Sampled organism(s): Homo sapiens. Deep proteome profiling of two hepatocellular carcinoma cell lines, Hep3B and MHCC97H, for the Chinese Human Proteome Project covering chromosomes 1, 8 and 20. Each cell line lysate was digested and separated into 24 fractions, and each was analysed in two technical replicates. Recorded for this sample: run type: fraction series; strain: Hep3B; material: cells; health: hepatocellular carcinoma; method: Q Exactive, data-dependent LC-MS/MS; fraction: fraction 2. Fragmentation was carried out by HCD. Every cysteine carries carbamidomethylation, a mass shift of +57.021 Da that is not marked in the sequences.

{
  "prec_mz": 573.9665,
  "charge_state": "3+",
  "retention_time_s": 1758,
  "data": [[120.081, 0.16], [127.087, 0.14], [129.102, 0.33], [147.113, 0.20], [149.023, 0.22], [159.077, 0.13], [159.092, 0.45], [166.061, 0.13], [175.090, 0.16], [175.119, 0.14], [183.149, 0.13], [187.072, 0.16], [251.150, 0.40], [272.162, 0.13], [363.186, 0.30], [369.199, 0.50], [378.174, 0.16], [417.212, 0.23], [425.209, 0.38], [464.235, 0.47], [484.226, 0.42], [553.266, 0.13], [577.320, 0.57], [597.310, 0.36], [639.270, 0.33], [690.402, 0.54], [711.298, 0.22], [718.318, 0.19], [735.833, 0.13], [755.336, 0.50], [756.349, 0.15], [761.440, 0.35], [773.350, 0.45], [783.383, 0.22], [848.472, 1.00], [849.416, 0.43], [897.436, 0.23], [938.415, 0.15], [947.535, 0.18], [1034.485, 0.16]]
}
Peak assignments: 147.113 y1 | 363.186 y3 | 464.235 y4 | 577.320 y5 | 690.402 y6 | 761.440 y7 | 848.472 y8 | 947.535 y9 | 773.350 b7 | 129.102 y1-H2O | 755.336 b7-H2O | 378.174 b7-H2O++ | 175.090 a2 | 159.077 int(SA) | 272.162 int(SAL)
Best match: AMKEDPTVSALLTSEK, 99%
Chemical formula: C73H126N18O27S
Monoisotopic mass: 1718.8761 Da
Error: +0.9 ppm
Intensity explained: 47%
Backbone bonds with an ion: 8 of 15
Source protein: Glutathione S-transferase omega-1 (GSTO1, P78417)
Protein positions: 205-220
Taxon: Homo sapiens
Order not fixed by the main ion series: A1-T7, S14-E15